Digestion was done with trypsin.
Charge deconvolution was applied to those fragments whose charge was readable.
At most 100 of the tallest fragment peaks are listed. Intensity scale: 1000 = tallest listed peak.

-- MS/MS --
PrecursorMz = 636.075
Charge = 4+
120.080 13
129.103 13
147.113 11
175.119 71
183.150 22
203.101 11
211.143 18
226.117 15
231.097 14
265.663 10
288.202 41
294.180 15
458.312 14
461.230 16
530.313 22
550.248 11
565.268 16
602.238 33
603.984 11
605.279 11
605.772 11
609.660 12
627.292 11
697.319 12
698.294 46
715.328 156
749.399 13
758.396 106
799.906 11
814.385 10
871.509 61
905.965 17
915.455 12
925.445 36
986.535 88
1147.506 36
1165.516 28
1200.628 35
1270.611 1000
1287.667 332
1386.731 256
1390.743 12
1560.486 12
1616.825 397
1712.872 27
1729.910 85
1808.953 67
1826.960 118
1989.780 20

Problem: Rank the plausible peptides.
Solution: DKEDNLPLTEVSVDDILDAQRR
How sure: almost certain

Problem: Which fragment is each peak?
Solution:
| m/z | ion |
|---|---|
| 175.119 | y1 |
| 183.150 | int. LP-CO |
| 203.101 | int. TE-CO |
| 211.143 | int. LP |
| 226.117 | b2-H2O |
| 231.097 | int. TE |
| 265.663 | y4 2+ |
| 530.313 | y4 |
| 602.238 | b5 |
| 609.660 | y16 3+ |
| 697.319 | b6-H2O |
| 698.294 | b6-NH3 |
| 715.328 | b6 |
| 749.399 | y13-H2O 2+ |
| 758.396 | y13 2+ |
| 799.906 | y14-H2O 2+ |
| 871.509 | y7 |
| 986.535 | y8 |
| 1200.628 | y10 |
| 1287.667 | y11 |
| 1386.731 | y12 |
| 1616.825 | y14 |
| 1712.872 | y15-NH3 |
| 1729.910 | y15 |
| 1808.953 | y16-H2O |
| 1826.960 | y16 |